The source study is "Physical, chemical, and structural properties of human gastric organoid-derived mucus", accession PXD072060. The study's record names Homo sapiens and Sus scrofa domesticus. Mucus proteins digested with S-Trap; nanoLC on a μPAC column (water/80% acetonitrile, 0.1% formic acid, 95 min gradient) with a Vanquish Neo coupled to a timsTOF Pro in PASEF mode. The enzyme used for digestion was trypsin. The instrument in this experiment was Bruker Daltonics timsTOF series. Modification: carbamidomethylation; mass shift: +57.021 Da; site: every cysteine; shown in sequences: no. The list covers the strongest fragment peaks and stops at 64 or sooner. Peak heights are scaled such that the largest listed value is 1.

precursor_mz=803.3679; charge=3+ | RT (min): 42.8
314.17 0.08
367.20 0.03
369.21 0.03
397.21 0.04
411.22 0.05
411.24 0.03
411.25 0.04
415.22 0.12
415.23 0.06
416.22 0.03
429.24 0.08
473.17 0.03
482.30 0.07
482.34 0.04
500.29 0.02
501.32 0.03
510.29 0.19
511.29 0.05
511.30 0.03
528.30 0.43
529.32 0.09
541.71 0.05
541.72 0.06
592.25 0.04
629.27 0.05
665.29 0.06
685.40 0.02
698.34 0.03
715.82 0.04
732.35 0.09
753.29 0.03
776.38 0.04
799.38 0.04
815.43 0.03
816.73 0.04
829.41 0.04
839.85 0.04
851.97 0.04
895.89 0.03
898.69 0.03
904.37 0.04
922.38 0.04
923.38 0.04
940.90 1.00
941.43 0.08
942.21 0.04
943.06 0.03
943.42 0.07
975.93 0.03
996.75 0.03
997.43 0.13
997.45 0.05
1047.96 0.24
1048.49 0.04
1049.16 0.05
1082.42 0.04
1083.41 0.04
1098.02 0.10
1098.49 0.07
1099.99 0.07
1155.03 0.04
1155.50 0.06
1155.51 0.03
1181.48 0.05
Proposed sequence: VDVTLPSSYHGAVCGLCGNMDR
Certainty: good, 90%
PTMs: only the fixed ones
Chemical formula: C99H158N30O34S3
Backbone bonds with an ion: 7 of 21
Protein match: IgGFc-binding protein (FCGBP, Q9Y6R7)
Taxon: Homo sapiens
Ions assigned: y5 592.25; y8 922.38; y9 1082.42; y9^2 541.72; y10 1181.48; y17^2 940.90; y18^2 997.43; y19^2 1047.96; b3 314.17; b4 415.22; b5 528.30; y8-H2O 904.37; y15-H2O^2 839.85; b4-H2O 397.21; b5-H2O 510.29; DVTL internal 429.24; PSSYHG internal 629.27; y8 M+1 923.38